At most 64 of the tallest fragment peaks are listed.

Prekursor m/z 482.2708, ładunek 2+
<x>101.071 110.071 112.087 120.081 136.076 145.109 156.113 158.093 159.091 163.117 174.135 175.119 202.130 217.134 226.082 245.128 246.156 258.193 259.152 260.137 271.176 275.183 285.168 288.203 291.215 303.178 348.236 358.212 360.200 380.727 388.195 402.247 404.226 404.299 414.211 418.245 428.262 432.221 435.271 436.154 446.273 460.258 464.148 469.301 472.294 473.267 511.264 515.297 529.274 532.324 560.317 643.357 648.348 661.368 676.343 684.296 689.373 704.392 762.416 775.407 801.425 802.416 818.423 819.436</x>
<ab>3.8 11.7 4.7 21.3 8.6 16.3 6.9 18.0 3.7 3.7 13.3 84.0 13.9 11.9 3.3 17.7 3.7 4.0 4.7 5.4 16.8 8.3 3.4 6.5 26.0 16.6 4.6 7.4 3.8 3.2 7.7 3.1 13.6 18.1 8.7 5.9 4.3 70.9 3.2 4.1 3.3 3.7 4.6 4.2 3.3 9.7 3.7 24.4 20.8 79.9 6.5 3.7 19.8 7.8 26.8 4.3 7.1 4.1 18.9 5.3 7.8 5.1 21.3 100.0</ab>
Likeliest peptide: [iTRAQ4plex]-GTEPFLR (confidence 0.99)
Organism: Mus musculus; Measured neutral mass: 962.527 Da; Order taken from the database: none
Interpreted peaks: immonium R-17 (112.087), immonium F (120.081), intact tag (145.109), y1-17 (158.093), a1 (174.135), y1 (175.119), b1 (202.130), PF-28 internal (217.134), PF internal (245.128), y2-17 (271.176), a2 (275.183), b2-18 (285.168), y2 (288.203), b2 (303.178), PFL internal (358.212), a3 (404.226), b3-18 (414.211), y3-17 (418.245), b3 (432.221), y3 (435.271), p-18^2 (473.267), b4-18 (511.264), y4-17 (515.297), b4 (529.274), y4 (532.324), y5-18 (643.357), a5 (648.348), y5 (661.368), b5 (676.343), y6 (762.416)

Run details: The sample under study is from Mus musculus. Sample details: material: sperm; itraq mix: Cmtm4 knockout and wild type. Proteolysis: trypsin. Instrument for these spectra: Q Exactive.